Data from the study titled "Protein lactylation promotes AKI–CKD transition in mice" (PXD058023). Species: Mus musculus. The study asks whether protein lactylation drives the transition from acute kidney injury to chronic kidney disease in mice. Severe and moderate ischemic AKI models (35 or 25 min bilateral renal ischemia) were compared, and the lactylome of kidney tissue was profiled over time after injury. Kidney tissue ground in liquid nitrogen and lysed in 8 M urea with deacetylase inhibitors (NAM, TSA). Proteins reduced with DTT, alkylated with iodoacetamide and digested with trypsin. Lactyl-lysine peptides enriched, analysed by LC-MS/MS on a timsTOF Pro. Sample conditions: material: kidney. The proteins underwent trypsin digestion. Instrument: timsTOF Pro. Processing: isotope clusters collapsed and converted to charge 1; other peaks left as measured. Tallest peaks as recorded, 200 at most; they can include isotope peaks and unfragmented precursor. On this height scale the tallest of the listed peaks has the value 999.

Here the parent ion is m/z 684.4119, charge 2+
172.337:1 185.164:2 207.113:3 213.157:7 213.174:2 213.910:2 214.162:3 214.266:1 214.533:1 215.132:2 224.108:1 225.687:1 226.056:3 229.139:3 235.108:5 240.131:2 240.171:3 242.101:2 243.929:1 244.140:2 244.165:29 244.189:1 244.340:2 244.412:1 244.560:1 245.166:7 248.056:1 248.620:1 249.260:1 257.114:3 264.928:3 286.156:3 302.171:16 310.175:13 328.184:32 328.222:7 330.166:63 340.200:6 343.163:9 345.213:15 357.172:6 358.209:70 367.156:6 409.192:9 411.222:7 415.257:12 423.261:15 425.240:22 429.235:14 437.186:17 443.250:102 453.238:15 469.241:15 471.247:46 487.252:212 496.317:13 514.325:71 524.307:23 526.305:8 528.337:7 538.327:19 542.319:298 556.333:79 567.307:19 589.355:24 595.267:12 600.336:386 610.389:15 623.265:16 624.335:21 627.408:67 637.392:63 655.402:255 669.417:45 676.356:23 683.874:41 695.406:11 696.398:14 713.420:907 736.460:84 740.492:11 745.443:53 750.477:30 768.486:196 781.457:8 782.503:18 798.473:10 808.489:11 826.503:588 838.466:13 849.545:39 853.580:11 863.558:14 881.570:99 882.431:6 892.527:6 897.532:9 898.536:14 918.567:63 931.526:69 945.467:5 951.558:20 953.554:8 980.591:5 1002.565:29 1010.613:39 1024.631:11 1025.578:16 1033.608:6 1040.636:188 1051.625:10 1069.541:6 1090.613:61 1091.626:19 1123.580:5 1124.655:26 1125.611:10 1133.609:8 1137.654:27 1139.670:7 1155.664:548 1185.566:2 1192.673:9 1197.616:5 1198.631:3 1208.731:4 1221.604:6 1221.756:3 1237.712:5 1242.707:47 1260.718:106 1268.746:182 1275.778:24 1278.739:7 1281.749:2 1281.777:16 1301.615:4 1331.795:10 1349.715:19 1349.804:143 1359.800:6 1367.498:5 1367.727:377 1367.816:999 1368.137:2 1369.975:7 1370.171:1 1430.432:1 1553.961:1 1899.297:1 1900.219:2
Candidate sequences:
1. VLDK[hydroxyisobutyryl]ILIENPK | strong, 90%
Mods: hydroxyisobutyrylation on K4
Molecular formula: C63H110N14O19
Error: +1.5 ppm
Explained intensity: 75%
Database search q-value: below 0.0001
Source protein: N-acetyltaurine hydrolase (Pter, Q60866)
Location: 333-343
Taxon: Mus musculus
Observed mass: 1366.809 Da
Fragment assignments:
| m/z | ion |
|---|---|
| 185.164 | a2 |
| 213.157 | b2 |
| 244.165 | y2 |
| 302.171 | int(DK[hydroxyisobutyryl]-CO) |
| 310.175 | b3-H2O |
| 328.184 | b3 |
| 328.222 | int(K[hydroxyisobutyryl]I) |
| 330.166 | int(DK[hydroxyisobutyryl]) |
| 340.200 | y3-H2O |
| 358.209 | y3 |
| 443.250 | int(LDK[hydroxyisobutyryl]) |
| 469.241 | y4-H2O |
| 487.252 | y4 |
| 514.325 | a4 |
| 524.307 | b4-H2O |
| 542.319 | b4 |
| 556.333 | int(LDK[hydroxyisobutyryl]I) |
| 600.336 | y5 |
| 627.408 | a5 |
| 637.392 | b5-H2O |
| 655.402 | b5 |
| 695.406 | y6-H2O |
| 696.398 | y6-NH3 |
| 713.420 | y6 |
| 740.492 | a6 |
| 750.477 | b6-H2O |
| 768.486 | b6 |
| 808.489 | y7-H2O |
| 826.503 | y7 |
| 853.580 | a7 |
| 863.558 | b7-H2O |
| 881.570 | b7 |
| 1010.613 | b8 |
| 1040.636 | y8 |
| 1124.655 | b9 |
| 1137.654 | y9-H2O |
| 1155.664 | y9 |
| 1268.746 | y10 |
| 1367.816 | parent |